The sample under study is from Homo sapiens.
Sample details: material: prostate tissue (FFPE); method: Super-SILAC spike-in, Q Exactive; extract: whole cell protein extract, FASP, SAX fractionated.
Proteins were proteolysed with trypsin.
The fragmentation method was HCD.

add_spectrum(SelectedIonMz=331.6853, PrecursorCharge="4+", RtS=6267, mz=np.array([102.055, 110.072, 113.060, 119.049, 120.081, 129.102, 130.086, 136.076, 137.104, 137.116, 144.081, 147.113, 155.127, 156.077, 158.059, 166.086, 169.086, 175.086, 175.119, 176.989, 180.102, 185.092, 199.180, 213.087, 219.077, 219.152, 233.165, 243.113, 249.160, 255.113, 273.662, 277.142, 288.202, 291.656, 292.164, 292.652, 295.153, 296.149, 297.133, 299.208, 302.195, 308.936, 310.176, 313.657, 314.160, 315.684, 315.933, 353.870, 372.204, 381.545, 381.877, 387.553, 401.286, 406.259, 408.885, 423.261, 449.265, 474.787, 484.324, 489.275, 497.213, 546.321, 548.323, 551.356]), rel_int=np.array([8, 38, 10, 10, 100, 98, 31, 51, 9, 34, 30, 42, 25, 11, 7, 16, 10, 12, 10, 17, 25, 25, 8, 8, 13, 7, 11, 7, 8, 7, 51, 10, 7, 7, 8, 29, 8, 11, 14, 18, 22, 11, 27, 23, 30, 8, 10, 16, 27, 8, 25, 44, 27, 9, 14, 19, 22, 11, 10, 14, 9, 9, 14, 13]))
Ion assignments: 147.113 y1 +K, 310.176 y2 +Y, 423.261 y3 +L, 551.356 y4 +K, 406.259 y6²⁺ +FI, 474.787 y7²⁺ +H, 408.885 y9³⁺ +M(+15.99)E, 129.102 y1-H2O, 130.086 y1-NH3, 292.164 y2-H2O, 315.684 precursor-CH4SO⁴⁺, 102.055 imm. E, 110.072 imm. H, 120.081 imm. F, 136.076 imm. Y, 315.933 precursor-CH4SO⁴⁺ M+1
ID: VM(+15.99)EHFIKLYK
Reliability: confident
Also possible: -
Formula: C63H98N14O15S
Theoretical neutral mass: 1322.7057 Da
Matched intensity: 38%
Bond coverage: 7 of 9
Protein: Endoplasmic reticulum chaperone BiP (HSPA5, P11021)
Observed mass: 1322.712 Da
Stretches of unproven order: M2-E3, F5-I6